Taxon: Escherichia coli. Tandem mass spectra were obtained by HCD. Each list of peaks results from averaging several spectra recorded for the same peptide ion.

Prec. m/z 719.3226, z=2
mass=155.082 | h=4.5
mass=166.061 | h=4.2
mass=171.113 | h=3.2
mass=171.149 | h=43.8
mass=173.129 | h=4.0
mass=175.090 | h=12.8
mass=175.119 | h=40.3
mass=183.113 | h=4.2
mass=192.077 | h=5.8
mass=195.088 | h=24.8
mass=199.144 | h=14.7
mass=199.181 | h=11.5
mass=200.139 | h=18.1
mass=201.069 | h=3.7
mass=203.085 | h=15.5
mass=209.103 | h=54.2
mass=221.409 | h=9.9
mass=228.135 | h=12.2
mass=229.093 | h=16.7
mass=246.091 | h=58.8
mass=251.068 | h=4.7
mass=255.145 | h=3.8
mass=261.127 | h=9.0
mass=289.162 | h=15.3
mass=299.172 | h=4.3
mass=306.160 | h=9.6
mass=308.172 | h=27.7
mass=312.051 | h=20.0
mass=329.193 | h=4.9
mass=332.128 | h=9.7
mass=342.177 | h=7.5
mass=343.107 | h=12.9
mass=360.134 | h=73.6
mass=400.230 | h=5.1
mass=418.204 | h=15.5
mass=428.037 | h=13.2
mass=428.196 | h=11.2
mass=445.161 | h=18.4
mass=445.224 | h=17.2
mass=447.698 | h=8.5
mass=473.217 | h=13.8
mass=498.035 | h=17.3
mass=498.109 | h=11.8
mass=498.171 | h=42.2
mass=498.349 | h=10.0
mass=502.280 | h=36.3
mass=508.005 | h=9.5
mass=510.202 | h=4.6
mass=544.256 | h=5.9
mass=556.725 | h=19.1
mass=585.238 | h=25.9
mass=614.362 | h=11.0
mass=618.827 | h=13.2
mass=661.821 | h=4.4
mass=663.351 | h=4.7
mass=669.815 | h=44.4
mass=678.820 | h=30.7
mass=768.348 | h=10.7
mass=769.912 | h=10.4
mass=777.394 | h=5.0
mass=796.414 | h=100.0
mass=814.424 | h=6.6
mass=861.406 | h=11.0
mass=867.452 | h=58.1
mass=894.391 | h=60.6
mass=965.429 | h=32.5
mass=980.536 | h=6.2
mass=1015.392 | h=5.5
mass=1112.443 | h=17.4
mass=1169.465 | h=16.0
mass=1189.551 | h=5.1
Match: MNNIAPQS(+79.97)PVMR (prob. 99%)
Modified residues: phosphorylation on S8
Elemental formula: C56H97N18O20PS2
Calculated monoisotopic mass: 1436.6306 Da
Explained intensity: 45%
Backbone bonds with an ion: 7 of 11
Fragment annotation:
ion	m/z
y1+	175.12
int(NI-CO)	200.14
int(NI)	228.14
int(NN)	229.09
b2+	246.09
int(NIA)	299.17
y2+	306.16
int(NNI)	342.18
b3-NH3+	343.11
b3+	360.13
a4+	445.22
y7++	447.70
b4+	473.22
y4+	502.28
b5+	544.26
y7-H3PO4+	796.41
y8-H3PO4+	867.45
y7+	894.39
y8+	965.43
y9-H3PO4+	980.54